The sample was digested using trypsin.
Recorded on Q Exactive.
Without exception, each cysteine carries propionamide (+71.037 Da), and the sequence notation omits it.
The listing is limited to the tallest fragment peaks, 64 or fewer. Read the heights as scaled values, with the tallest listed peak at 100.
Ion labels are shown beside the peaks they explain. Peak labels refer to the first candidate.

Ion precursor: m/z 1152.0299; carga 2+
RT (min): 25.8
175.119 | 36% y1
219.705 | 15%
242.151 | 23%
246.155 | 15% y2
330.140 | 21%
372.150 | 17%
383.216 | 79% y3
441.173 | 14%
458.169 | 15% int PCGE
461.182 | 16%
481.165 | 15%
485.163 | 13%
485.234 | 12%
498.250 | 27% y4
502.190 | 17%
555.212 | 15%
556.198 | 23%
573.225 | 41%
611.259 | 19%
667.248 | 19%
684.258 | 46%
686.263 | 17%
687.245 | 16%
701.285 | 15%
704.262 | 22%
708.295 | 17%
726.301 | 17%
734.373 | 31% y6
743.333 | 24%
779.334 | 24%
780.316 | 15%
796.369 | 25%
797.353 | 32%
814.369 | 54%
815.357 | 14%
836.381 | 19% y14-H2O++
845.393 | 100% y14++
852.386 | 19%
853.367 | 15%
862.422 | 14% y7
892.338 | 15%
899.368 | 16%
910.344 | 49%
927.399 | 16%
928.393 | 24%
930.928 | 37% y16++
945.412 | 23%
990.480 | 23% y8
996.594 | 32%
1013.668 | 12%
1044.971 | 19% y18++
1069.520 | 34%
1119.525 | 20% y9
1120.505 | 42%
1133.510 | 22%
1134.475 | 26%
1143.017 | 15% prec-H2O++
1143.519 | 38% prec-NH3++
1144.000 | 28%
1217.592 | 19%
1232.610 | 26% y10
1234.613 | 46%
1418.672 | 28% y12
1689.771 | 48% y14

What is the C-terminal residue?
Arginine, written R.

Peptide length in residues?
It has 20 residues.

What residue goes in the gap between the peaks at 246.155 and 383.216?
A difference of 137.061 is observed; it matches histidine (H), residue mass 137.059.

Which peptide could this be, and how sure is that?
VDLDGNPCGELEQQHVDHAR (high, 99%)

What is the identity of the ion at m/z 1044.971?
m/z 1044.971 is y18++: the last 18 residues (LDGNPCGELEQQHVDHAR), charge 2+.

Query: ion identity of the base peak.
What appears at m/z 845.393 is y14++, namely the last 14 residues (PCGELEQQHVDHAR), charge 2+.